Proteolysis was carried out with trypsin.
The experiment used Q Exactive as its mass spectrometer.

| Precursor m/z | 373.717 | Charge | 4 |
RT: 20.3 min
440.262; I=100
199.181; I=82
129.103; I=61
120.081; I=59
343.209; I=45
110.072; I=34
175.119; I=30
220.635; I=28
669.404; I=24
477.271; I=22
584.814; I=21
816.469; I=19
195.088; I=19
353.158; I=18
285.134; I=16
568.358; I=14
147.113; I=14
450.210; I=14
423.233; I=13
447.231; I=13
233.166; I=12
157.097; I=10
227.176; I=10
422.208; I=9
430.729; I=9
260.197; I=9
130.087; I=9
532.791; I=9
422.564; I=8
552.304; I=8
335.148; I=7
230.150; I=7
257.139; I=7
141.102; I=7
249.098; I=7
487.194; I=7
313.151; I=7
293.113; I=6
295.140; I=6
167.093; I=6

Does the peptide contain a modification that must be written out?
No, there is none to report.

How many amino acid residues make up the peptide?
It contains 13 residues.

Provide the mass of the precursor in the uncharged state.
1490.839 Da, which is the difference m/z − 1.00728 multiplied by 4.

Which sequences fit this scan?
LIPSQHFTKPPAR
P(correct): 99%

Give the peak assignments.
- y4, 440.262
- a2, 199.181
- immonium F, 120.081
- y3, 343.209
- immonium H, 110.072
- y1, 175.119
- y4^2, 220.635
- y6, 669.404
- y8^2, 477.271
- y10^2, 584.814
- y7, 816.469
- int(SQH), 353.158
- int(HF), 285.134
- y5, 568.358
- int(PSQH), 450.210
- y4-17, 423.233
- b2, 227.176
- y9-17^2, 532.791
- y11^3, 422.564
- int(SQH-18), 335.148
- int(TK), 230.150
- int(HF-28), 257.139
- int(PSQ), 313.151
- int(PSQ-18), 295.140

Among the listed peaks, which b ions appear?
b2.

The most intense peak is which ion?
At m/z 440.262: y4, corresponding to the last 4 residues (PPAR), charge 1+.

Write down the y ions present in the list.
y1, y3, y4, y5, y6, y7, y8, y10 and y11.